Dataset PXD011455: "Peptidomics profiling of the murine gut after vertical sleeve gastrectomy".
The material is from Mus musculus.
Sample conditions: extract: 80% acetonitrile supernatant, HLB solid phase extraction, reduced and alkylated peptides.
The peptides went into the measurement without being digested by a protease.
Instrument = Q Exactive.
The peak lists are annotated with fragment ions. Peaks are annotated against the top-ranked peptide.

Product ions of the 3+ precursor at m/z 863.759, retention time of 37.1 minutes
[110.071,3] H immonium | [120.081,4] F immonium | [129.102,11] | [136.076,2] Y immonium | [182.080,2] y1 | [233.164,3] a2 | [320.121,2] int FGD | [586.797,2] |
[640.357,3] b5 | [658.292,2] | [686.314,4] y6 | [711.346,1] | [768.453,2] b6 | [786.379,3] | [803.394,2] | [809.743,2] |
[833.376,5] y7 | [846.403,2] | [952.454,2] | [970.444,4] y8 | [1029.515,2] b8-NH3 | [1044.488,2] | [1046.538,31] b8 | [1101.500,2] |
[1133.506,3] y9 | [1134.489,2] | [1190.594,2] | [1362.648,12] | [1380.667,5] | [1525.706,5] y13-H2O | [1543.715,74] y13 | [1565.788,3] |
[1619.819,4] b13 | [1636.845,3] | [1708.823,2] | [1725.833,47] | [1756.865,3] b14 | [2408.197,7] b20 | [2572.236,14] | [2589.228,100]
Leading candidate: FLKNHKYDPGQKYHFGKFGDY
Confidence: fairly confident, 90%
Modifications: none; Chemical formula: C124H169N31O31; Monoisotopic mass: 2588.2601 Da; Bond coverage: 8 of 20; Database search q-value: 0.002; Taxon: Mus musculus; Measured neutral mass: 2588.255 Da